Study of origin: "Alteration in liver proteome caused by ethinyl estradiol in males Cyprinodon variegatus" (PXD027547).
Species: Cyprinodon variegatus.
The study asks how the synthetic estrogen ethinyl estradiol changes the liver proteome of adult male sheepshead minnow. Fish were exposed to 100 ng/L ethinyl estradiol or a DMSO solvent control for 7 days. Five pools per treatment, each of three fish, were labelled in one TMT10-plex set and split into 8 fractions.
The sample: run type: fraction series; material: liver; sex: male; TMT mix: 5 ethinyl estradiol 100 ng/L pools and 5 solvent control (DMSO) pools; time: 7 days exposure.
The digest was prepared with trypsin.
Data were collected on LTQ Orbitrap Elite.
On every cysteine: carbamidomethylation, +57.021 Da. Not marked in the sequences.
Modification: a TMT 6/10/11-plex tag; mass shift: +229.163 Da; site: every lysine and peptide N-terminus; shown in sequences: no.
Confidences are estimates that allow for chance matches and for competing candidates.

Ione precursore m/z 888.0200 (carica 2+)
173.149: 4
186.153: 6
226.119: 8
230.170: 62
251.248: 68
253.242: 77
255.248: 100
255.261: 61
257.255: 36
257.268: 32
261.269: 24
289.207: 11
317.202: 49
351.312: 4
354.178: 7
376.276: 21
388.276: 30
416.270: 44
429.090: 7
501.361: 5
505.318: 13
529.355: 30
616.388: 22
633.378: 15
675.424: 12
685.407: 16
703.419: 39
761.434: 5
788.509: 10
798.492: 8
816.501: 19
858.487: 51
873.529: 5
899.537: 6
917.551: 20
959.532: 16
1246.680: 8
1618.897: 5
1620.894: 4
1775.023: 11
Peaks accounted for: y(1) +K 376.276, y(2) +E 505.318, y(3) +Q 633.378, y(4) +Q 761.434, y(5) +P 858.487, y(6) +T 959.532, y(9) +SSI 1246.680, b(1) +S 317.202, b(2) +V 416.270, b(3) +I 529.355, b(4) +S 616.388, b(5) +S 703.419, b(6) +I 816.501, b(7) +T 917.551, b(5)-H2O 685.407, b(6)-H2O 798.492, b(7)-H2O 899.537, a(1) 289.207, a(2) 388.276, a(3) 501.361, a(5) 675.424, a(6) 788.509, parent 1775.023, int PQ 226.119, int PQQ 354.178, cleaved tag 230.170
Call: SVISSITPQQEK [high, 99%]
Monoisotopic mass: 1774.0242 Da
Intensity explained: 55%
Backbone bonds with an ion: 11 of 11
Species: Cyprinodon variegatus
Observed mass: 1774.025 Da